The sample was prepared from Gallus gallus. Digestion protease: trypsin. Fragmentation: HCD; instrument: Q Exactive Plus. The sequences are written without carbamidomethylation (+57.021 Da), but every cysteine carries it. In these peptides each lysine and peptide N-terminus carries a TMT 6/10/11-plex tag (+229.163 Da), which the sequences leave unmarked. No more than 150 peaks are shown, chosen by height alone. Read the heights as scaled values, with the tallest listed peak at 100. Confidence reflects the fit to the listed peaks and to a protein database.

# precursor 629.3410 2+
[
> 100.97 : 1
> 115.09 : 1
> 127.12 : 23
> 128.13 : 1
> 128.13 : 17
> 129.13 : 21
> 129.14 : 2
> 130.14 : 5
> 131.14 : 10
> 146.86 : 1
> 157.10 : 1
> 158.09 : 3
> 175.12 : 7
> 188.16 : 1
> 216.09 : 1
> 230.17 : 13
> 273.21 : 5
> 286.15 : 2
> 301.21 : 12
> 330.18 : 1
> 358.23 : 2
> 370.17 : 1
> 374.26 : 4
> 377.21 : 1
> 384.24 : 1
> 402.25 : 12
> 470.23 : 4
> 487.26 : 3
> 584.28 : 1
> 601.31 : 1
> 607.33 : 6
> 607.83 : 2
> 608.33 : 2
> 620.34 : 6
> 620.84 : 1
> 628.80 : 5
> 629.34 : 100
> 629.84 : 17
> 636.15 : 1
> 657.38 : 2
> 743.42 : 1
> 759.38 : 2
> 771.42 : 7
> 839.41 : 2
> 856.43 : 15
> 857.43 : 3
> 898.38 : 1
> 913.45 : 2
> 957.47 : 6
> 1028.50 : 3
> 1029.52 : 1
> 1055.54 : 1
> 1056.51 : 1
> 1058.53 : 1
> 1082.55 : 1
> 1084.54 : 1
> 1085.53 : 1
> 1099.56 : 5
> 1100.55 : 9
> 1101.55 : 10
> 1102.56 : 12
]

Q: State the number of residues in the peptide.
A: The peptide has 11 residues.

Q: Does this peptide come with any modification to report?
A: No, there is none to report.

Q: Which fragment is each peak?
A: 175.12 y1, 487.26 y5, 601.31 y6, 759.38 y8, 856.43 y9, 957.47 y10, 301.21 b1, 402.25 b2, 657.38 b5, 771.42 b6, 158.09 y1-NH3, 286.15 y3-NH3, 470.23 y5-NH3, 584.28 y6-NH3, 839.41 y9-NH3, 384.24 b2-H2O, 273.21 a1, 374.26 a2, 743.42 a6, 620.34 parent-H2O++, 629.34 parent++, 370.17 internal PGTN, 230.17 tag ion, 127.12 reporter ion, 128.13 reporter ion, 128.13 reporter ion, 129.13 reporter ion, 129.14 reporter ion, 130.14 reporter ion, 131.14 reporter ion, 620.84 parent-H2O++ M+1, 629.84 parent++ M+1, 857.43 y9 M+1

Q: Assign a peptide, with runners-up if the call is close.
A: ATPGTNPSGAR - 99%

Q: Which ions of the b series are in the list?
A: b1, b2, b5 and b6.

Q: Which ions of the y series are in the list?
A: y1, y5, y6, y8, y9 and y10.